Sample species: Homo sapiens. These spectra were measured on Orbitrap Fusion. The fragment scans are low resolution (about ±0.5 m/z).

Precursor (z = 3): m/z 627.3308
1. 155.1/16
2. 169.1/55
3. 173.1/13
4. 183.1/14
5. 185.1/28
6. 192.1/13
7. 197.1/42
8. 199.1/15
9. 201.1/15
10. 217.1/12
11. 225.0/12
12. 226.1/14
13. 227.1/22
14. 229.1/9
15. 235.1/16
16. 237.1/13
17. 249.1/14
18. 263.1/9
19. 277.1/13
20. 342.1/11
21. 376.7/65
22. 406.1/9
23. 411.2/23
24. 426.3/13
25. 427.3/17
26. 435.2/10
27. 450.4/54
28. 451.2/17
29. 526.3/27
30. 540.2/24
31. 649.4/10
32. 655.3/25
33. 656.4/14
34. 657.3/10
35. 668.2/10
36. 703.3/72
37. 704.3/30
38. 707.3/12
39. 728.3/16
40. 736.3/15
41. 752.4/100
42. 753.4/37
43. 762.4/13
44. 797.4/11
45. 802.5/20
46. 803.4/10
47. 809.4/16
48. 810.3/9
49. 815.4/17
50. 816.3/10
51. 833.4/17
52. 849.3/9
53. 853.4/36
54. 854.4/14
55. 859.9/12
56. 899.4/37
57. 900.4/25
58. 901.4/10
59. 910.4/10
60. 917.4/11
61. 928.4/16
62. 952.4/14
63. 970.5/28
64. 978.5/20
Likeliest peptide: FDDDK[Label:13C(6)15N(2)]VSIVTPEDILR[Label:13C(6)15N(4)] (confidence 99%)
Elemental formula: C70[13C]12H132N14[15N]6O29; Intensity explained: 39%; Bonds covered: 10 of 15; Taxon: Homo sapiens
Identified fragments: 185.1 = y1 | 235.1 = a2 | 263.1 = b2 | 376.7 = y6++ | 411.2 = y3 | 427.3 = y7++ | 526.3 = y4 | 655.3 = y5 | 656.4 = y5 13C | 728.3 = b6 | 752.4 = y6 | 753.4 = y6 13C | 797.4 = b7-H2O | 809.4 = y14++ | 815.4 = b7 | 816.3 = b7 13C | 853.4 = y7 | 854.4 = y7 13C | 910.4 = b8-H2O | 928.4 = b8 | 952.4 = y8